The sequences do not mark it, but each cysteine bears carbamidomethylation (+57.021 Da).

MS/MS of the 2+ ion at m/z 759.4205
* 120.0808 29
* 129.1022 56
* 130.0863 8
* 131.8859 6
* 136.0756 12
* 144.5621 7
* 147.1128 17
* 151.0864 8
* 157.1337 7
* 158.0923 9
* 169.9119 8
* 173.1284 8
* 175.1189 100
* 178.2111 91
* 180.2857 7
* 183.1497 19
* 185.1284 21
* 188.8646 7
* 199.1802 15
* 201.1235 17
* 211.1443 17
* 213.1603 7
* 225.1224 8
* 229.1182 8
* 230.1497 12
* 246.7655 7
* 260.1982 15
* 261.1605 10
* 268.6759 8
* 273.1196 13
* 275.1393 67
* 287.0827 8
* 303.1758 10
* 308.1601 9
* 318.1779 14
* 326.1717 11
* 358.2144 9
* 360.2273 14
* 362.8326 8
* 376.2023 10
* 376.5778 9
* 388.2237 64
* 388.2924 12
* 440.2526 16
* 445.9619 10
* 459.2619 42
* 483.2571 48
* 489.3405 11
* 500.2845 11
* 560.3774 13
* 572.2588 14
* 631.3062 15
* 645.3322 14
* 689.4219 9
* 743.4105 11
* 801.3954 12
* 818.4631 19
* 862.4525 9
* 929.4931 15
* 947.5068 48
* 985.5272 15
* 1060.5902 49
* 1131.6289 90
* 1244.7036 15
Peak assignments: none
Best candidate: no reliable match

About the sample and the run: The sample derives from Borreliella burgdorferi. The sample: run type: fraction series; strain: B31-5A4; extract: total proteome, high pH reversed-phase fractionation; fraction: fraction 2.